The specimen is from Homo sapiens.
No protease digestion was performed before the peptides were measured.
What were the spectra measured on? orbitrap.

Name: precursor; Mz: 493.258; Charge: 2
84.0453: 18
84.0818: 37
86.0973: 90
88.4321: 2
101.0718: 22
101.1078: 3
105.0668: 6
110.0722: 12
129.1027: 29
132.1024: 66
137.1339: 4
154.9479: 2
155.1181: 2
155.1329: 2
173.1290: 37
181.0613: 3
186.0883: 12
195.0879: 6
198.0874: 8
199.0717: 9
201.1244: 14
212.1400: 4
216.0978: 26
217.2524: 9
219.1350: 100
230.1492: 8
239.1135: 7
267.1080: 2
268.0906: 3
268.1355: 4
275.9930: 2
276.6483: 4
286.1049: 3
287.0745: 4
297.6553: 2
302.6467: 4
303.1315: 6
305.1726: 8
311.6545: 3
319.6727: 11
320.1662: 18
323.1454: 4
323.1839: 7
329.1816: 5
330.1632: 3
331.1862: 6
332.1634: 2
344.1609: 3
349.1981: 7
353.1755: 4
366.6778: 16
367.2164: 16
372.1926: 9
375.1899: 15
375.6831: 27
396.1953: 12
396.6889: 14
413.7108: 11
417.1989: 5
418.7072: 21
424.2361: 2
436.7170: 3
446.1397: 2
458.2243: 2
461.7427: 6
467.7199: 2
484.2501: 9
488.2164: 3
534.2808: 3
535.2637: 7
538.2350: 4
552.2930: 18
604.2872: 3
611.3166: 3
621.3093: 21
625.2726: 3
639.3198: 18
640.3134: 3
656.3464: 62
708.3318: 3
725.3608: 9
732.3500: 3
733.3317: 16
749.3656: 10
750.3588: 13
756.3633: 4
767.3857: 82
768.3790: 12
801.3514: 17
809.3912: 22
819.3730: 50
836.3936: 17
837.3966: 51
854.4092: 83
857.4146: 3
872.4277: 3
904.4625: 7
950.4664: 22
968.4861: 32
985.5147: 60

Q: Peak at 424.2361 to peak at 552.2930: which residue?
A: The residue mass of glutamine (Q) is 128.0586, which matches the gap of 128.0569.

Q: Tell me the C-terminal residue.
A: It is leucine or isoleucine (L/I).

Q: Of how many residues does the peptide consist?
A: 9 residues.

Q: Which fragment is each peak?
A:
| m/z | ion |
|---|---|
| 132.1024 | y(1) +I |
| 219.1350 | y(2) +S |
| 756.3633 | y(7) |
| 857.4146 | y(8) +T |
| 230.1492 | b(2) +KT |
| 424.2361 | b(4) +HG |
| 552.2930 | b(5) +Q |
| 276.6483 | b(5) 2+ |
| 639.3198 | b(6) +S |
| 320.1662 | b(6) 2+ |
| 767.3857 | b(7) +Q |
| 854.4092 | b(8) +S |
| 201.1244 | y(2)-H2O |
| 329.1816 | y(3)-H2O |
| 330.1632 | y(3)-NH3 |
| 417.1989 | y(4)-NH3 |
| 212.1400 | b(2)-H2O |
| 349.1981 | b(3)-H2O |
| 534.2808 | b(5)-H2O |
| 535.2637 | b(5)-NH3 |
| 268.1355 | b(5)-NH3 2+ |
| 621.3093 | b(6)-H2O |
| 311.6545 | b(6)-NH3 2+ |
| 749.3656 | b(7)-H2O |
| 750.3588 | b(7)-NH3 |
| 375.1899 | b(7)-H2O 2+ |
| 375.6831 | b(7)-NH3 2+ |
| 836.3936 | b(8)-H2O |
| 837.3966 | b(8)-NH3 |
| 418.7072 | b(8)-H2O 2+ |
| 101.1078 | a(1) |
| 484.2501 | precursor-H2O 2+ |
| 985.5147 | precursor |
| 186.0883 | int(GQ) |
| 195.0879 | int(HG) |
| 198.0874 | int(QS-H2O) |
| 216.0978 | int(QS) |
| 239.1135 | int(TH) |
| 303.1315 | int(SQS) |
| 323.1454 | int(HGQ) |
| 84.0453 | imm. Q-NH3 |
| 84.0818 | imm. K-NH3 |
| 86.0973 | imm. L/I |
| 101.0718 | imm. Q |
| 110.0722 | imm. H |

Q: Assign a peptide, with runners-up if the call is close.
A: KTHGQSQSI [high, 99%]

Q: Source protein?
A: Vascular endothelial zinc finger 1 (VEZF1, Q14119), residues 306 to 314.

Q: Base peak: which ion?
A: m/z 219.1350 is assigned as y(2), that is, the last 2 residues (SI), charge 1+.

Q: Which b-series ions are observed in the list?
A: b2, b4, b5, b6, b7 and b8.

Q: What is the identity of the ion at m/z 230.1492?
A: The ion b(2) accounts for m/z 230.1492: the first 2 residues (KT), charge 1+.